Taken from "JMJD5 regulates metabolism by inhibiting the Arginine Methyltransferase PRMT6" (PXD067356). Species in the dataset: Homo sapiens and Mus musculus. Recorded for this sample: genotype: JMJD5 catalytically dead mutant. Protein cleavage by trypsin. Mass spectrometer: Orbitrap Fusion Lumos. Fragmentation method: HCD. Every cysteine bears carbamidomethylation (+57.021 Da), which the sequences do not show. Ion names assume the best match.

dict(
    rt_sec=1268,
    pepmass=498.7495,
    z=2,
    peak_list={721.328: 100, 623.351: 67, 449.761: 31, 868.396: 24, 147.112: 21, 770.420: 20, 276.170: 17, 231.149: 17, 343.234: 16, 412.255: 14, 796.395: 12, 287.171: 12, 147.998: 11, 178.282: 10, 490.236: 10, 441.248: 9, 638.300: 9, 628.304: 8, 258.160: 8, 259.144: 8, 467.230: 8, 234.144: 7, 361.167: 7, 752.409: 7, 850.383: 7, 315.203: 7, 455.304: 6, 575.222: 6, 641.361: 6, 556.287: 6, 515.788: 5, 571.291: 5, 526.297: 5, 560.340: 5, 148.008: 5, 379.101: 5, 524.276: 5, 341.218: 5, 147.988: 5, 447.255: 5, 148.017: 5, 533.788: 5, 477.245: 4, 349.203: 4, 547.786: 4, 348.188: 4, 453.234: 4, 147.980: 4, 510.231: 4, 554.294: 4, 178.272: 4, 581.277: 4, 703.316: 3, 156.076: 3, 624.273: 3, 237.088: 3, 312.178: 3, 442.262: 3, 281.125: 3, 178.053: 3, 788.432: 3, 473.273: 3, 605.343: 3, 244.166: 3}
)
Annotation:
147.112 → y1 +K
343.234 → y3 +PV
510.231 → y4 +S[+79.9663]
624.273 → y5 +N
721.328 → y6 +P
361.167 → y6++
868.396 → y7 +F
276.170 → b2 +KF
850.383 → b7
412.255 → y4-H3PO4
526.297 → y5-H3PO4
623.351 → y6-H3PO4
703.316 → y6-H2O
312.178 → y6-H3PO4++
770.420 → y7-H3PO4
258.160 → b2-H2O
259.144 → b2-NH3
556.287 → b5-H3PO4
752.409 → b7-H3PO4
449.761 → prec-H3PO4++
490.236 → prec-NH3++
379.101 → int(PNS[+79.9663])
575.222 → int(PNS[+79.9663]PV)
Rank 1: KFPNS[+79.9663]PVK
Certainty: almost certain
PTMs: phosphorylation on S5
Chemical formula: C43H70N11O14P
Monoisotopic mass: 995.4841 Da
Explained intensity: 63%
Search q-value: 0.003
Neutral mass: 995.484 Da
Residues the ladder does not order: P6-V7